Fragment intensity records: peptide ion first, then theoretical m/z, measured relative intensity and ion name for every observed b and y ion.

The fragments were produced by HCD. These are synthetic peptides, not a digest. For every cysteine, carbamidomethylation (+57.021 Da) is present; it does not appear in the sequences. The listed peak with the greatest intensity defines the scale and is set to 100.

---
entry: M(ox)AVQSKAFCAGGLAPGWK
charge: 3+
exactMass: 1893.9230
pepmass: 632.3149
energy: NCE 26
peak_list:
- [147.11, 9, "y1+"]
- [219.08, 68, "b2+"]
- [244.14, 1, "y4++"]
- [279.66, 1, "y5++"]
- [318.15, 77, "b3+"]
- [333.19, 5, "y2+"]
- [364.71, 1, "y7++"]
- [366.69, 4, "b7++"]
- [390.21, 3, "y3+"]
- [393.22, 1, "y8++"]
- [428.74, 4, "y9++"]
- [440.22, 5, "b8++"]
- [446.21, 11, "b4+"]
- [487.27, 83, "y4+"]
- [508.75, 16, "y10++"]
- [520.24, 13, "b9++"]
- [533.24, 6, "b5+"]
- [555.76, 10, "b10++"]
- [558.30, 38, "y5+"]
- [582.29, 5, "y11++"]
- [584.27, 6, "b11++"]
- [612.78, 17, "b12++"]
- [661.33, 2, "b6+"]
- [669.32, 7, "b13++"]
- [671.39, 16, "y6+"]
- [681.85, 13, "y13++"]
- [704.84, 4, "b14++"]
- [725.37, 47, "y14++"]
- [728.41, 35, "y7+"]
- [732.37, 16, "b7+"]
- [781.88, 13, "b16++"]
- [785.43, 100, "y8+"]
- [789.40, 95, "y15++"]
- [838.93, 93, "y16++"]
- [856.47, 59, "y9+"]
- [874.45, 25, "y17++"]
- [879.44, 29, "b8+"]
- [1016.50, 21, "y10+"]
- [1039.47, 4, "b9+"]
- [1110.51, 2, "b10+"]
- [1163.57, 8, "y11+"]
- [1224.55, 2, "b12+"]
- [1234.60, 10, "y12+"]
- [1449.73, 2, "y14+"]

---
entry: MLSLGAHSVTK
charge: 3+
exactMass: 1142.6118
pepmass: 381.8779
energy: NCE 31
peak_list:
- [147.11, 27, "y1+"]
- [245.13, 12, "b2+"]
- [248.16, 20, "y2+"]
- [286.16, 17, "y5++"]
- [321.68, 8, "y6++"]
- [332.16, 5, "b3+"]
- [347.23, 5, "y3+"]
- [350.19, 33, "y7++"]
- [406.73, 25, "y8++"]
- [450.25, 32, "y9++"]
- [506.79, 2, "y10++"]
- [571.32, 24, "y5+"]
- [642.36, 12, "y6+"]
- [699.38, 100, "y7+"]
- [812.46, 13, "y8+"]
- [899.49, 17, "y9+"]

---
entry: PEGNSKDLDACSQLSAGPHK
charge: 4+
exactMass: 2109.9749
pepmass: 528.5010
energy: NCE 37
peak_list:
- [147.11, 19, "y1+"]
- [191.12, 3, "y3++"]
- [227.10, 22, "b2+"]
- [255.15, 5, "y5++"]
- [284.12, 7, "b3+"]
- [284.17, 16, "y2+"]
- [298.66, 6, "y6++"]
- [364.66, 6, "b7++"]
- [381.22, 24, "y3+"]
- [398.17, 7, "b4+"]
- [421.21, 10, "b8++"]
- [438.25, 38, "y4+"]
- [478.72, 39, "b9++"]
- [485.20, 5, "b5+"]
- [500.24, 11, "y14+++"]
- [509.28, 40, "y5+"]
- [514.24, 24, "b10++"]
- [594.25, 11, "b11++"]
- [596.32, 100, "y6+"]
- [613.29, 7, "b6+"]
- [637.77, 10, "b12++"]
- [709.40, 40, "y7+"]
- [728.32, 8, "b7+"]
- [837.46, 5, "y8+"]
- [841.41, 7, "b8+"]
- [924.49, 6, "y9+"]
- [956.43, 7, "b9+"]
- [1027.47, 10, "b10+"]

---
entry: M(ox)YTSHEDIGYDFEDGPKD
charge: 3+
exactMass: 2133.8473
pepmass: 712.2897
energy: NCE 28
peak_list:
- [262.14, 8, "y2+"]
- [311.11, 24, "b2+"]
- [359.19, 21, "y3+"]
- [404.18, 7, "y7++"]
- [416.21, 74, "y4+"]
- [440.66, 38, "b7++"]
- [525.71, 17, "b9++"]
- [531.24, 46, "y5+"]
- [543.22, 6, "y9++"]
- [660.28, 45, "y6+"]
- [664.76, 7, "b11++"]
- [807.35, 75, "y7+"]
- [818.84, 9, "y14++"]
- [880.31, 62, "b7+"]
- [912.88, 17, "y16++"]
- [922.38, 100, "y8+"]
- [993.40, 15, "b8+"]
- [994.41, 19, "y17++"]
- [1050.42, 42, "b9+"]
- [1085.44, 38, "y9+"]
- [1142.46, 77, "y10+"]
- [1255.55, 9, "y11+"]
- [1328.51, 8, "b11+"]
- [1370.57, 10, "y12+"]